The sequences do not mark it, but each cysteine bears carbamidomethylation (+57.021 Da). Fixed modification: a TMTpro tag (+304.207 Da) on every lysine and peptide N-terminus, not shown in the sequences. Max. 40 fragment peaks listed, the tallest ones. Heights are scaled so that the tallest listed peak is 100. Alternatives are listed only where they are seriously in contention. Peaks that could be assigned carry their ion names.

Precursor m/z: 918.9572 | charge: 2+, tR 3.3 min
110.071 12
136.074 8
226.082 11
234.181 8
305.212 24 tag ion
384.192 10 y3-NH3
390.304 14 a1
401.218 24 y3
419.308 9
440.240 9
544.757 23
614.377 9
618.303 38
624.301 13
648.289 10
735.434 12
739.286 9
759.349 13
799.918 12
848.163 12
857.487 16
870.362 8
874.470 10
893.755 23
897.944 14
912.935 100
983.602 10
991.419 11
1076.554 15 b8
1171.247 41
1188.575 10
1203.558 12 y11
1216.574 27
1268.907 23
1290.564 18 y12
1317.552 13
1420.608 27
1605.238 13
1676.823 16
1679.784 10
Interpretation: LESPNSGSCSLPER
Est. probability: 90%
Modifications: only the fixed ones | Monoisotopic mass: 1835.9008 Da | Intensity explained: 17% | Bonds covered: 4 of 13 | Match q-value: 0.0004 | Protein match: Tectonin beta-propeller repeat-containing protein 2 (TECPR2, O15040) | Order not fixed by the main ion series: L1-E2, P4-S8, C9-L11, P12-R14

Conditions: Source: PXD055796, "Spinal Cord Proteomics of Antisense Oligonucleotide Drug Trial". Species: Homo sapiens. The sample: run type: fraction series; material: spinal cord tissue; extract: high-pH reversed-phase peptide fraction; fraction: 54. Enzymatic digestion was performed using trypsin. Which instrument and fragmentation? Orbitrap Astral and HCD.